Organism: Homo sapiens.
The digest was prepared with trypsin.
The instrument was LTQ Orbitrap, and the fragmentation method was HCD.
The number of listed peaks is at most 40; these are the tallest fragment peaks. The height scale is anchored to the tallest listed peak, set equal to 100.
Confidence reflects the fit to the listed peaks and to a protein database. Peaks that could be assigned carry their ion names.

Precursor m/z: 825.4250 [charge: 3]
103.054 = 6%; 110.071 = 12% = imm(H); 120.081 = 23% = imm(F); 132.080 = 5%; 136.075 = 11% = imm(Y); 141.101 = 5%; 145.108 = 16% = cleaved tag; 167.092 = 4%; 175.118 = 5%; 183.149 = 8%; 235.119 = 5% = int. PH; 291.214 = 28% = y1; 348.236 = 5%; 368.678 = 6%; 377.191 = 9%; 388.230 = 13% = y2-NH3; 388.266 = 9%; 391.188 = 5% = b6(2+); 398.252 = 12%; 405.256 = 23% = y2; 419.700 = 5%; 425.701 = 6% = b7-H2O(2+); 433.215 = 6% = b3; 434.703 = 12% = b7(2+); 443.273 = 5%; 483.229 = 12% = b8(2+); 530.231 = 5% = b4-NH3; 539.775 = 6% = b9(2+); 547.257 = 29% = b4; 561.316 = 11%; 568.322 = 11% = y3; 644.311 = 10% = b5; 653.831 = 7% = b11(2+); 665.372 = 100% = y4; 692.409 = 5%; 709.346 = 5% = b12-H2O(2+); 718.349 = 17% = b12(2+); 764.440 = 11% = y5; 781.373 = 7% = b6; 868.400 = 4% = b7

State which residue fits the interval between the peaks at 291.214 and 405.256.
The difference is 114.042, which corresponds to asparagine (N), residue mass 114.043.

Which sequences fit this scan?
(itraq4)-SSNNPHSPIVEEFQVPYNK(itraq4)
ID confidence: 99%

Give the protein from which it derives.
Complement C1s subcomponent (C1S, P09871), residues 87 to 105.

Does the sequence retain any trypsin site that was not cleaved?
No, none.